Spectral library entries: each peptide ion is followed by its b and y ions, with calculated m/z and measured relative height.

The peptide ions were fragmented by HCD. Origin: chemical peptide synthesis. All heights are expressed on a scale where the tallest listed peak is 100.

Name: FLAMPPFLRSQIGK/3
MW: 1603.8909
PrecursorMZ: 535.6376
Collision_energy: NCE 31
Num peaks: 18
147.113 2 y1
204.134 3 y2
261.160 15 b2
317.218 1 y3
332.197 8 b3
463.237 1 b4
474.785 1 y8++
523.311 10 y9++
532.309 1 y5
571.838 100 y10++
637.358 8 y11++
672.876 18 y12++
688.410 1 y6
729.419 3 y13++
801.494 1 y7
948.562 1 y8
1045.615 8 y9
1142.668 6 y10

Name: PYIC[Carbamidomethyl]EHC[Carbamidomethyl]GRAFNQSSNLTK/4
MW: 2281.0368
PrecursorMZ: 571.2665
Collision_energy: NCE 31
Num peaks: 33
147.113 47 y1
248.160 27 y2
261.123 37 b2
361.245 6 y3
374.207 6 b3
400.673 6 b6++
446.230 4 y8++
475.287 6 y4
502.552 4 b12+++
534.238 11 b4
540.595 13 y14+++
545.238 11 b13+++
562.320 14 y5
574.249 13 b14+++
633.333 5 y11++
636.953 46 y16+++
649.352 20 y6
661.844 17 y12++
674.648 100 y17+++
696.303 6 b11++
712.651 6 b18+++
729.002 87 y18+++
741.860 48 y13++
753.324 11 b12++
810.389 24 y14++
817.354 9 b13++
860.870 6 b14++
874.910 24 y15++
904.386 13 b15++
954.926 33 y16++
961.407 28 b16++
1011.468 8 y17++
1017.949 5 b17++

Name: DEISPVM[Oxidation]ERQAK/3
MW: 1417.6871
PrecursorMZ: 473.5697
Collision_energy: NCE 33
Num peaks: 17
147.113 24 y1
218.150 5 y2
245.077 60 b2
346.208 1 y3
358.161 5 b3
389.697 3 y6++
439.232 10 y7++
487.758 100 y8++
502.310 10 y4
531.274 90 y9++
587.816 20 y10++
631.352 9 y5
652.337 2 y11++
778.388 17 y6
877.456 10 y7
974.509 10 y8
1061.541 2 y9

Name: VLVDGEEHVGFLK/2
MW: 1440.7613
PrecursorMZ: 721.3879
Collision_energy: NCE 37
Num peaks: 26
147.113 23 y1
213.160 100 b2
260.197 14 y2
312.228 2 b3
350.711 1 y6++
407.265 4 y3
415.232 1 y7++
427.255 2 b4
464.287 35 y4
508.264 9 y9++
563.355 27 y5
565.777 10 y10++
615.312 4 y11++
671.854 1 y12++
700.414 26 y6
742.362 2 b7
829.457 14 y7
879.421 8 b8
958.499 3 y8
978.489 1 b9
1015.521 25 y9
1035.510 2 b10
1130.548 37 y10
1182.579 2 b11
1229.616 24 y11
1342.700 2 y12

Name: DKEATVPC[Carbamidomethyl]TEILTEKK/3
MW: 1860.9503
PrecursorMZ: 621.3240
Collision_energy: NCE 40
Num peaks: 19
147.113 48 y1
244.129 40 b2
275.208 100 y2
373.172 40 b3
404.250 28 y3
444.209 24 b4
505.298 77 y4
545.257 39 b5
561.297 6 y9++
609.824 39 y10++
618.382 80 y5
644.325 79 b6
731.466 51 y6
741.378 5 b7
860.509 26 y7
901.408 3 b8
961.556 40 y8
1121.587 27 y9
1218.640 31 y10